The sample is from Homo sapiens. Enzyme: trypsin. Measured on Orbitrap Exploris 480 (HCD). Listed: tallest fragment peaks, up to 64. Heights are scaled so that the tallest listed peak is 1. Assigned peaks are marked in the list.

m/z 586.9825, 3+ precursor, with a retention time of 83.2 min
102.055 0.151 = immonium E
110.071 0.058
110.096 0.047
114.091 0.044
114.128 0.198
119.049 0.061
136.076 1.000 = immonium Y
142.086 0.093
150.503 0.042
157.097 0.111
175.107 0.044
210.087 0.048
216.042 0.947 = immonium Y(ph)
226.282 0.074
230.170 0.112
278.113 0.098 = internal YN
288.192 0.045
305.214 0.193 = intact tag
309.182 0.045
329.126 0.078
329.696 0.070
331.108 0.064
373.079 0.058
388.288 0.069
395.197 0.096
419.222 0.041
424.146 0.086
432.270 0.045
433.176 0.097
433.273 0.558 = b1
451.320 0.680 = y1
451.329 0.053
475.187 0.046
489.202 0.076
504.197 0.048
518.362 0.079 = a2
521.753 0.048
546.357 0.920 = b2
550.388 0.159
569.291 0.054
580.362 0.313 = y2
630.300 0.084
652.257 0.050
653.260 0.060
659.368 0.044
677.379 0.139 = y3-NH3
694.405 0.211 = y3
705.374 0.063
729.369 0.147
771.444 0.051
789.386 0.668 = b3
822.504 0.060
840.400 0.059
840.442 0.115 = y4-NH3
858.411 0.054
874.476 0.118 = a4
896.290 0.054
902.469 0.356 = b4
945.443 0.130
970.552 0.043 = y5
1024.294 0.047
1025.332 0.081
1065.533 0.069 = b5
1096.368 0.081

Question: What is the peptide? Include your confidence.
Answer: (+304.21)-QIY(+79.97)IYNEK(+304.21) - 0.99

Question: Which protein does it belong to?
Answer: Nuclear pore complex protein Nup93 (NUP93, Q8N1F7), residues 188 to 195.